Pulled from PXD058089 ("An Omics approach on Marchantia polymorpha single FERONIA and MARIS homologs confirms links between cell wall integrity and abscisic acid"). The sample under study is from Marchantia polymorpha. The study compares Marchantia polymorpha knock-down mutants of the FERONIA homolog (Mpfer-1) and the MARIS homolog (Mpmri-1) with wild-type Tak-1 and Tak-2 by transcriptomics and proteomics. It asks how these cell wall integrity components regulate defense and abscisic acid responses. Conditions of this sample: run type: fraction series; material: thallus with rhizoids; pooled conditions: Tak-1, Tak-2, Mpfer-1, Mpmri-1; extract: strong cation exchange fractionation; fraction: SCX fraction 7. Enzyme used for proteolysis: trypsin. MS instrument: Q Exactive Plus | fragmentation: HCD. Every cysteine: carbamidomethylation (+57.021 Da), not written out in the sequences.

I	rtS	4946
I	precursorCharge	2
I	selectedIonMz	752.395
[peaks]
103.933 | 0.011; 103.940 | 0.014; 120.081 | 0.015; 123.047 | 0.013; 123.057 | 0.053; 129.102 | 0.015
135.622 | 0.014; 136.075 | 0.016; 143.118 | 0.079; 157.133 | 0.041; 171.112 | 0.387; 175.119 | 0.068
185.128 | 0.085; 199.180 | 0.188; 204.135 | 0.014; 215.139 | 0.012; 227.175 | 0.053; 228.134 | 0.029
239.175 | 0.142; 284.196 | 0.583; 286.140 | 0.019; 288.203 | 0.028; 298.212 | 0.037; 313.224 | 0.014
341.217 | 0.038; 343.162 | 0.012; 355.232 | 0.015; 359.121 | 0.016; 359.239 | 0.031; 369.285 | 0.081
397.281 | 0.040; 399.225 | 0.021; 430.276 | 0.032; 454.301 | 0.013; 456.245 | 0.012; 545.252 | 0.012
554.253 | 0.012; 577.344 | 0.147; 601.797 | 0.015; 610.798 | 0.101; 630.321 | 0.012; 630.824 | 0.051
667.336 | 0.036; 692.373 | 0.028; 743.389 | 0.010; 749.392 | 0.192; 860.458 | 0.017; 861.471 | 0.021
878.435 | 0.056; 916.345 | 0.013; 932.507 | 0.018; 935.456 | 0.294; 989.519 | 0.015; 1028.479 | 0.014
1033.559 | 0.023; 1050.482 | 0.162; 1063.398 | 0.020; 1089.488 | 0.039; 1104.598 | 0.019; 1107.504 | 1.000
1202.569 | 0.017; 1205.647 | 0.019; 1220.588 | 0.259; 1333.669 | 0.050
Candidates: {"VALIGDGEGDFAALR": "very strong, 99%"}
Modifications: none
Chemical formula: C66H106N18O22
Calculated monoisotopic mass: 1502.7729 Da
Intensity explained: 87%
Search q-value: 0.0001
Protein: L-threonate dehydrogenase (AXG93_4888s1040, A0A176VKK1)
Species: Marchantia polymorpha
Precursor neutral mass: 1502.775 Da
Order not fixed by the main ion series: V1-A2
Ions assigned: 120.08 = imm F | 143.12 = a2 | 157.13 = AL-CO internal | 171.11 = b2 | 175.12 = y1 | 185.13 = AL internal | 199.18 = LI-CO internal | 227.18 = LI internal | 284.20 = b3 | 286.14 = IGD internal | 288.20 = y2 | 298.21 = ALI internal | 343.16 = IGDG internal | 355.23 = ALIG internal | 359.12 = GDGE internal | 359.24 = y3 | 369.29 = a4 | 397.28 = b4 | 399.23 = LIGD internal | 430.28 = y4 | 454.30 = b5 | 545.25 = y11-H2O++ | 554.25 = y11++ | 577.34 = y5 | 601.80 = y12-H2O++ | 610.80 = y12++ | 667.34 = y13++ | 692.37 = y6 | 743.39 = parent-H2O++ | 749.39 = y7 | 878.44 = y8 | 935.46 = y9 | 1050.48 = y10 | 1089.49 = y11-H2O | 1107.50 = y11 | 1202.57 = y12-H2O | 1220.59 = y12 | 1333.67 = y13